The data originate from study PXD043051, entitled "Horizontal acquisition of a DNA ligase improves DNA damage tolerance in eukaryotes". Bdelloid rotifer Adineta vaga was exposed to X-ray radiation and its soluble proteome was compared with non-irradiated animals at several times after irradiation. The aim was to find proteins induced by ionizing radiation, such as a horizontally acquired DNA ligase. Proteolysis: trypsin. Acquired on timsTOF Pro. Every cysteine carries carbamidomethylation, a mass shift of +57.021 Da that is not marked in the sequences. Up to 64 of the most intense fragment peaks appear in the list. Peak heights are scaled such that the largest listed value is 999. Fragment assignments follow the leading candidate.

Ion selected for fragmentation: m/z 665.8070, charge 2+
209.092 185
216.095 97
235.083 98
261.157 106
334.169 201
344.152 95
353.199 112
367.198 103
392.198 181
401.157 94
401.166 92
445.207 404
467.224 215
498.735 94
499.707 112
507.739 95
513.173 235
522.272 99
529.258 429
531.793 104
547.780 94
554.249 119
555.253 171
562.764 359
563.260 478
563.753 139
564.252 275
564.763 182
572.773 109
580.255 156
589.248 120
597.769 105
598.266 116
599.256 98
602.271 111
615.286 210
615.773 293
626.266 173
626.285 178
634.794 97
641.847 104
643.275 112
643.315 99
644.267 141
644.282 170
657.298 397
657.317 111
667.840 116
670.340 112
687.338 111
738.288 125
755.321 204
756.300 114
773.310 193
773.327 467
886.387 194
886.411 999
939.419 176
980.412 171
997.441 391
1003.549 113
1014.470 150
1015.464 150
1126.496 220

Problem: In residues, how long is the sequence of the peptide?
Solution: 11 residues.

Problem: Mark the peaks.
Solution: [(261.157, "y2+"), (392.198, "y3+"), (445.207, "b4+"), (498.735, "y8-H2O++"), (507.739, "y8++"), (529.258, "y4+"), (562.764, "y9-H2O++"), (563.260, "y9-NH3++"), (615.286, "y10++"), (644.282, "y5+"), (657.298, "p-NH3++"), (687.338, "b6+"), (755.321, "y6-H2O+"), (756.300, "y6-NH3+"), (773.327, "y6+"), (886.411, "y7+"), (939.419, "b8+"), (997.441, "y8-NH3+"), (1014.470, "y8+")]

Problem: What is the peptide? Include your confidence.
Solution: TSQQLEDHMNK - 99%

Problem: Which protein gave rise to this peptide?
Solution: C2H2-type domain-containing protein (OKA104_LOCUS17548, A0A814TNC4, Adineta steineri), residues 377 to 387; it is shared, with other genes numbering 4.

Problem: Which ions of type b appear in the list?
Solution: b4, b6 and b8.

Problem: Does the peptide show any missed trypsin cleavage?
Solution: Zero missed sites.

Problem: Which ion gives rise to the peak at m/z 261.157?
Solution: m/z 261.157 is identified as y2+, representing the last 2 residues (NK), charge 1+.